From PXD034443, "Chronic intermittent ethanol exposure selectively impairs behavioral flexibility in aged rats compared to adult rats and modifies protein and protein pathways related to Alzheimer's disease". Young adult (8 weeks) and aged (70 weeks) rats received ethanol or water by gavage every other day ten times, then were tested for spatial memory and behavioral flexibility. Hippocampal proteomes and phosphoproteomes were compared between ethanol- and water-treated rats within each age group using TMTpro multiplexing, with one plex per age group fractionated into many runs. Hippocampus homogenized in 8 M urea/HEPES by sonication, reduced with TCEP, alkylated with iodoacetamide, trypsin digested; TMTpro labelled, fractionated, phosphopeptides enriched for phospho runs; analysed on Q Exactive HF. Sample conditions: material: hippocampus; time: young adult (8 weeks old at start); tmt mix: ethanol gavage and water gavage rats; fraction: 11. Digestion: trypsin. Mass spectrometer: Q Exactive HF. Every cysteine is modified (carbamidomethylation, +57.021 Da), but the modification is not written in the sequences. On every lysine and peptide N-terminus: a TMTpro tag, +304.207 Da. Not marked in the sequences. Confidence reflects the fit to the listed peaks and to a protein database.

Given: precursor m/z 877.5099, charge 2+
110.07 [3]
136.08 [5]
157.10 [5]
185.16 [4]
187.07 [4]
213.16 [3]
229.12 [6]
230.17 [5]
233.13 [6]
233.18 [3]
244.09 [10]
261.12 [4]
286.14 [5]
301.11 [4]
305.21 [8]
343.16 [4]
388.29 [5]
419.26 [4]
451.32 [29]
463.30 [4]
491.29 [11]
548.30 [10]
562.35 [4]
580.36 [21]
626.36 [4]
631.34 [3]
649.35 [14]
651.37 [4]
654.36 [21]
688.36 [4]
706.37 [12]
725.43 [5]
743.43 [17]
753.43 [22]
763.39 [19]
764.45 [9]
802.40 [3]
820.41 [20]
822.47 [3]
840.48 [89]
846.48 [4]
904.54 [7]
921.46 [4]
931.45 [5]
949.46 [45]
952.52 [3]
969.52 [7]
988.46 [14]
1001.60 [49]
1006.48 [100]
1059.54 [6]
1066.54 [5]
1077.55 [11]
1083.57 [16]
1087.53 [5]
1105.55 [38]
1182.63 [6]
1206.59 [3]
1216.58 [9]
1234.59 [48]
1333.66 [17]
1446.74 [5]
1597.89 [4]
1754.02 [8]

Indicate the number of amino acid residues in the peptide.
9 amino acid residues.

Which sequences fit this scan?
1. WYVPPEQVK (confident)

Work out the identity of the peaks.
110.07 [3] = ?
136.08 [5] = immonium Y
157.10 [5] = ?
185.16 [4] = ?
187.07 [4] = ?
213.16 [3] = ?
229.12 [6] = ?
230.17 [5] = ?
233.13 [6] = ?
233.18 [3] = ?
244.09 [10] = ?
261.12 [4] = ?
286.14 [5] = ?
301.11 [4] = ?
305.21 [8] = whole tag
343.16 [4] = ?
388.29 [5] = ?
419.26 [4] = ?
451.32 [29] = y1
463.30 [4] = a1
491.29 [11] = b1
548.30 [10] = ?
562.35 [4] = ?
580.36 [21] = ?
626.36 [4] = a2
631.34 [3] = ?
649.35 [14] = ?
651.37 [4] = ?
654.36 [21] = b2
688.36 [4] = ?
706.37 [12] = ?
725.43 [5] = a3
743.43 [17] = ?
753.43 [22] = b3
763.39 [19] = ?
764.45 [9] = ?
802.40 [3] = ?
820.41 [20] = ?
822.47 [3] = ?
840.48 [89] = ?
846.48 [4] = ?
904.54 [7] = y5
921.46 [4] = ?
931.45 [5] = ?
949.46 [45] = ?
952.52 [3] = ?
969.52 [7] = ?
988.46 [14] = ?
1001.60 [49] = y6
1006.48 [100] = ?
1059.54 [6] = ?
1066.54 [5] = ?
1077.55 [11] = ?
1083.57 [16] = ?
1087.53 [5] = ?
1105.55 [38] = ?
1182.63 [6] = ?
1206.59 [3] = ?
1216.58 [9] = ?
1234.59 [48] = ?
1333.66 [17] = ?
1446.74 [5] = ?
1597.89 [4] = ?
1754.02 [8] = parent

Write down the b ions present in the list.
b1, b2 and b3.

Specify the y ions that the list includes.
y1, y5 and y6.

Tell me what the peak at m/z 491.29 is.
Identity of m/z 491.29: b1 - the first residue (W), charge 1+.